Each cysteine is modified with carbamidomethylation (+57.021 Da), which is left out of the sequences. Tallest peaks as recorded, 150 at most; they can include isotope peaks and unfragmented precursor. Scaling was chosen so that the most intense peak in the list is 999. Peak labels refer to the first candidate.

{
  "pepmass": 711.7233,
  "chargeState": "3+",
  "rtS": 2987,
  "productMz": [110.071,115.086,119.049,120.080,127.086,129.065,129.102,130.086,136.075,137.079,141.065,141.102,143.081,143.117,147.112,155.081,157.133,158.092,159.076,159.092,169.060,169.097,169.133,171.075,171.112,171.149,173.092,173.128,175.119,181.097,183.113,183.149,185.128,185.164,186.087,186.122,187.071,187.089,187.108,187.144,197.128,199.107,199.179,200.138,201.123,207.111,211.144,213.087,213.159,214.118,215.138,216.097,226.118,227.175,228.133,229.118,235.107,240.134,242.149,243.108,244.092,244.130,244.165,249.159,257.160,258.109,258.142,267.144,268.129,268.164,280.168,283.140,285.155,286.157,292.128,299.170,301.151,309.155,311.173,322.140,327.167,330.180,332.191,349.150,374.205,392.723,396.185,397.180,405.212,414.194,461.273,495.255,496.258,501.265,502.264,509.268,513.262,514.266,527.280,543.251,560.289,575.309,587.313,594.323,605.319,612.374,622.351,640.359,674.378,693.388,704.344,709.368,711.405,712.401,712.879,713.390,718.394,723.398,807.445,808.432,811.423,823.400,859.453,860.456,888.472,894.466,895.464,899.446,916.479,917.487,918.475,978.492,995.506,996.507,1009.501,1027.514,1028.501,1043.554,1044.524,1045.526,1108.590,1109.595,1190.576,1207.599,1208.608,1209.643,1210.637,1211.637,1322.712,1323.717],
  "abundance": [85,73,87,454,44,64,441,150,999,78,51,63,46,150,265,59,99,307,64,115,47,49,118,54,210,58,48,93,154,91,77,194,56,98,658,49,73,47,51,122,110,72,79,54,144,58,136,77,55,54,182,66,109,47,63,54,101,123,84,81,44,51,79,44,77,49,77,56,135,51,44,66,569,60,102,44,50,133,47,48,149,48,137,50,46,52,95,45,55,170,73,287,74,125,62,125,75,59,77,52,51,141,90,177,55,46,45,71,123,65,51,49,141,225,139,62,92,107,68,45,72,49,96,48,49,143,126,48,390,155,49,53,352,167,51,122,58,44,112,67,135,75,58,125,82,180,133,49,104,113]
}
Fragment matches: y(1) (147.112), y(3) (332.191), y(4) (495.255), y(5) (594.323), y(6) (693.388), y(8) (894.466), y(9) (995.506), y(10) (1108.590), y(11) (1209.643), y(11)++ (605.319), y(12) (1322.712), b(2) (186.087), b(3) (285.155), b(8) (811.423), y(1)-H2O (129.102), y(1)-NH3 (130.086), y(2)-NH3 (258.142), y(9)-NH3 (978.492), y(17)-NH3++ (916.479), b(2)-NH3 (169.060), b(3)-H2O (267.144), b(3)-NH3 (268.129), a(2) (158.092), a(3) (257.160), int AV-CO (143.117), int VP-CO (169.133), int AV (171.112), int SI-CO (173.128), int PT-H2O (181.097), int SI-H2O (183.113), int NV-CO (186.122), int LT-CO (187.144), int VP (197.128), int PT (199.107), int IL-CO (199.179), int SI (201.123), int NV (214.118), int LT (215.138), int QS (216.097), int IL (227.175), int AVP (268.164), int SNV-H2O (283.140), int SNV (301.151), int PTQ-H2O (309.155), int PTQ (327.167), int YGQ (349.150), int PTQS (414.194), int PTQSI (527.280), imm. Y (136.075), imm. Y isotope (137.079), b(2) isotope (187.089), b(3) isotope (286.157), y(4) isotope (496.258), y(8) isotope (895.464), y(9) isotope (996.507), y(10) isotope (1109.595), y(11) isotope (1210.637), y(11) 2nd isotope (1211.637), y(12) isotope (1323.717)
Rank 1: NAVPTQSILTITSNVVYGQK - 0.99
PTMs: none; Calculated monoisotopic mass: 2132.1477 Da; Precursor error: +0.2 ppm; Matched intensity: 56%; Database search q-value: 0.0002

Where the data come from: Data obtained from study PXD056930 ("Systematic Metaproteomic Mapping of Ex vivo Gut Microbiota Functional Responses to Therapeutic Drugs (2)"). Sample conditions: organism: human gut metagenome; material: feces (ex vivo cultured gut microbiota). The proteins underwent trypsin digestion. Tandem mass spectra were obtained on Orbitrap Exploris 480 by means of HCD fragmentation.